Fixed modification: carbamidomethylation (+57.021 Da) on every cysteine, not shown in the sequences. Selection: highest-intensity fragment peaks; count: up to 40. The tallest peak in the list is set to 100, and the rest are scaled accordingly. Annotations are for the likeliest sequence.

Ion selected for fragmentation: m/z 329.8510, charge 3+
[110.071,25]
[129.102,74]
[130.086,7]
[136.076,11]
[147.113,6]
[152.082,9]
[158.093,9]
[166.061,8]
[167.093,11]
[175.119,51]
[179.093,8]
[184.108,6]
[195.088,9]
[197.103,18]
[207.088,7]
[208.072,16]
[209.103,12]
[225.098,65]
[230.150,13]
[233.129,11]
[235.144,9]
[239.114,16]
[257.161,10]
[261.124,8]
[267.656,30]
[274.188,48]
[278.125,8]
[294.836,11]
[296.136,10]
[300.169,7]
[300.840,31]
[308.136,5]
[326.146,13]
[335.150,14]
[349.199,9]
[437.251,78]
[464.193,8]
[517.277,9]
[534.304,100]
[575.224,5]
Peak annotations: 110.071: H immonium, 136.076: Y immonium, 158.093: y(1)-NH3, 175.119: y(1), 197.103: a(2), 207.088: b(2)-H2O, 225.098: b(2), 230.150: internal TK, 233.129: internal PY-CO, 239.114: internal HT, 257.161: y(2)-NH3, 261.124: internal PY, 267.656: y(4)²⁺, 274.188: y(2), 300.840: y(7)³⁺, 308.136: b(3)-H2O, 326.146: b(3), 437.251: y(3), 517.277: y(4)-NH3, 534.304: y(4)
Leading candidate: SHTKPYVR (high)
Mods: none
Monoisotopic mass: 986.5298 Da
Precursor mass error: +1.4 ppm
Taxon: Homo sapiens

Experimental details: The specimen is from Homo sapiens. Recorded for this sample: clinical group: histologically normal; time: adult; material: lung; extract: SDS-PAGE gel protein fractionation; method: gel fractionation, LTQ Orbitrap Elite; fraction: 18. The fragments were produced by HCD.